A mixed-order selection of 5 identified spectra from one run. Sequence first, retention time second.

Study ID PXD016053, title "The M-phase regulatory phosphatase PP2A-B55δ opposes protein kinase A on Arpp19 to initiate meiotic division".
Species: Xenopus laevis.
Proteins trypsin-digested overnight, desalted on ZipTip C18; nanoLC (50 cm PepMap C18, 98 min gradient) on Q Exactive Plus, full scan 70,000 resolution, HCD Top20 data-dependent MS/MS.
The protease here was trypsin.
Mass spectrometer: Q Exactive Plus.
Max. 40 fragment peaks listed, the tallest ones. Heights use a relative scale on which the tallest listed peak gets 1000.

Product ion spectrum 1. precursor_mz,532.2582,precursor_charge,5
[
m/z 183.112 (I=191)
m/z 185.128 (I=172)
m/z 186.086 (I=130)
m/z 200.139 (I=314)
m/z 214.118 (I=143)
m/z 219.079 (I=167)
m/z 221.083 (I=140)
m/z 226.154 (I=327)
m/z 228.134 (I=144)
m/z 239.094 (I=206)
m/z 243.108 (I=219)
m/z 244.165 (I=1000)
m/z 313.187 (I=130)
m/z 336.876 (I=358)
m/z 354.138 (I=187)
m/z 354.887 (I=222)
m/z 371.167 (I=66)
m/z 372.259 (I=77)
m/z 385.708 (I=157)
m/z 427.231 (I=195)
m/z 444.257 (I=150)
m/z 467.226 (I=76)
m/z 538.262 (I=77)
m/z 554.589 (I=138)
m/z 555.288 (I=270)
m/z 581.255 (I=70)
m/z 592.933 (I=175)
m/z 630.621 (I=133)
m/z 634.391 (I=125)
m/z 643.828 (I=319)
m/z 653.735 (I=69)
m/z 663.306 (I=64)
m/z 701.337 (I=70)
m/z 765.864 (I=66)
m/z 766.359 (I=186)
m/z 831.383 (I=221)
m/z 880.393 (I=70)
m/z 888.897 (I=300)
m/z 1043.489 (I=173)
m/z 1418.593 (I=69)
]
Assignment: LAQGGQVNLDMEDHRDEDYVKPK
Confidence: 0.99
Fragment annotation:
b2+ 185.128
QG internal 186.086
QV-CO internal 200.139
VN internal 214.118
y2-H2O+ 226.154
QV internal 228.134
QGG internal 243.108
y2+ 244.165
b3+ 313.187
QGGQ internal 371.167
y3+ 372.259
b5+ 427.231
b6-NH3+ 538.262
y13+++ 554.589
b6+ 555.288
y14+++ 592.933
y15+++ 630.621
y5+ 634.391
y10++ 643.828
y11++ 701.337
y12++ 765.864
y13++ 831.383
y14-NH3++ 880.393
y14++ 888.897
y17-NH3++ 1043.489
RT: 28.8 min

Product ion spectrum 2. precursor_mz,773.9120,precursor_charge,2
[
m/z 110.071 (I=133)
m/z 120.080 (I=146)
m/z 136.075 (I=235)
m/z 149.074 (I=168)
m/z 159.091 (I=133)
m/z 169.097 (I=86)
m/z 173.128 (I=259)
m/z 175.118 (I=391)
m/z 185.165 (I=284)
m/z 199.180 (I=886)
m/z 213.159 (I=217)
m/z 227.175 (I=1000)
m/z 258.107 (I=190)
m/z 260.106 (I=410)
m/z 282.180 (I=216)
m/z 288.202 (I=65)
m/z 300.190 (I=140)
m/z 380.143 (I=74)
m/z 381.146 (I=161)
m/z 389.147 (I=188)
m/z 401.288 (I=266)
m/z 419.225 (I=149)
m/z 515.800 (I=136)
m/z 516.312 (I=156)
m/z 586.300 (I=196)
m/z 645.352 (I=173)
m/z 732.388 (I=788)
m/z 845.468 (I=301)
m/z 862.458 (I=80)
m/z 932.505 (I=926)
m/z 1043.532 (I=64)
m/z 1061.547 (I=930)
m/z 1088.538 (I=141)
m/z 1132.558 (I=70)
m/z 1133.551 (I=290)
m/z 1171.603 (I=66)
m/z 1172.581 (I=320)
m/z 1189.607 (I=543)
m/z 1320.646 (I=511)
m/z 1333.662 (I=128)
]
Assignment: LLMQESISEDLIR
Confidence: 0.99
Fragment annotation:
y1+ 175.118
a2+ 199.180
b2+ 227.175
QE internal 258.107
MQ internal 260.106
y2+ 288.202
MQE internal 389.147
y3+ 401.288
y4+ 516.312
y10-H2O++ 586.300
y5+ 645.352
y6+ 732.388
y7+ 845.468
y8+ 932.505
y9-H2O+ 1043.532
y9+ 1061.547
y10-H2O+ 1171.603
y10-NH3+ 1172.581
y10+ 1189.607
y11+ 1320.646
RT: 58.4 min

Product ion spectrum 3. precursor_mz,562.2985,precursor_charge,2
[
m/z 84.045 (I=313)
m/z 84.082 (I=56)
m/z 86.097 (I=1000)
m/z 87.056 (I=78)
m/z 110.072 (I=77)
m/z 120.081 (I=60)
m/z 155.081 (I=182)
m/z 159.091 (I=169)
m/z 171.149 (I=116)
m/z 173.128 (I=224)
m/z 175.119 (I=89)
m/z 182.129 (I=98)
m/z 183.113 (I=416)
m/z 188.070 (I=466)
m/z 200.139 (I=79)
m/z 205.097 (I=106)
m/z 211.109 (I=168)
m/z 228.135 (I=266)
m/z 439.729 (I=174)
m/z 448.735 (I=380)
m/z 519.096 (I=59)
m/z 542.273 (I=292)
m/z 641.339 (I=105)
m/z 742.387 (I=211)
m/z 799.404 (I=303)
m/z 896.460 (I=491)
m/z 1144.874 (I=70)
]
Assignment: LNPGTVGFYR
Confidence: 0.99
Fragment annotation:
imm(L/I) 86.097
imm(N) 87.056
imm(F) 120.081
PG internal 155.081
y1+ 175.119
a2+ 200.139
GF internal 205.097
b2-NH3+ 211.109
b2+ 228.135
y8-H2O++ 439.729
y8++ 448.735
y4+ 542.273
y5+ 641.339
y6+ 742.387
y7+ 799.404
y8+ 896.460
RT: 36.6 min

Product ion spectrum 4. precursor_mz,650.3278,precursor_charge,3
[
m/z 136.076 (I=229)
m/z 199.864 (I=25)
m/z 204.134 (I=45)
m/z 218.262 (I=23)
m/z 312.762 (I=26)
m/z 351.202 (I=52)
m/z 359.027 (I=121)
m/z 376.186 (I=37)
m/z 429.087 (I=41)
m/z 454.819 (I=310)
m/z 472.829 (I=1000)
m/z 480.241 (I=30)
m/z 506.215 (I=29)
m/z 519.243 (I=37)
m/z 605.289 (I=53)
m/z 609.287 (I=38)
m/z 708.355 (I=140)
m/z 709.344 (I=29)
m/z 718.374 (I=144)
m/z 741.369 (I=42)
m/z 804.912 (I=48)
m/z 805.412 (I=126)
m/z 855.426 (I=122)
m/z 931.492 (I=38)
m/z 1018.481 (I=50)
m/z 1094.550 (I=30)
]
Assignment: KFDDVLVNYFVEEFGK
Confidence: 0.99
Fragment annotation:
imm(Y) 136.076
y2+ 204.134
y3+ 351.202
FVE internal 376.186
y4+ 480.241
b4+ 506.215
b5+ 605.289
y5+ 609.287
y6+ 708.355
b6+ 718.374
y7+ 855.426
b8+ 931.492
y8+ 1018.481
b9+ 1094.550
RT: 75.8 min

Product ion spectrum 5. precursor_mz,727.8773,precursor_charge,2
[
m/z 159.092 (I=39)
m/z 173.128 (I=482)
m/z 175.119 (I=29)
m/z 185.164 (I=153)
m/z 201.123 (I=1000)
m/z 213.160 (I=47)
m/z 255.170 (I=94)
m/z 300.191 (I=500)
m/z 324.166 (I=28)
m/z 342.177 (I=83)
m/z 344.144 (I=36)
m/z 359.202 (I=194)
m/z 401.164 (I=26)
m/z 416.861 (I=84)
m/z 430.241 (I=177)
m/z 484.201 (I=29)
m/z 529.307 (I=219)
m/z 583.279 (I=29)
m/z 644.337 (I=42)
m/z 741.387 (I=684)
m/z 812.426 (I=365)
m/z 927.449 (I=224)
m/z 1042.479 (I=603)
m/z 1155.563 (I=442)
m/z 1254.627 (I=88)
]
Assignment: SLVIDDAPDVAPSR
Confidence: 0.99
Fragment annotation:
a2+ 173.128
y1+ 175.119
LV-CO internal 185.164
b2+ 201.123
LV internal 213.160
b3+ 300.191
y3-NH3+ 342.177
IDD internal 344.144
y3+ 359.202
y4+ 430.241
y5+ 529.307
y6+ 644.337
y7+ 741.387
y8+ 812.426
y9+ 927.449
y10+ 1042.479
y11+ 1155.563
y12+ 1254.627
RT: 41.1 min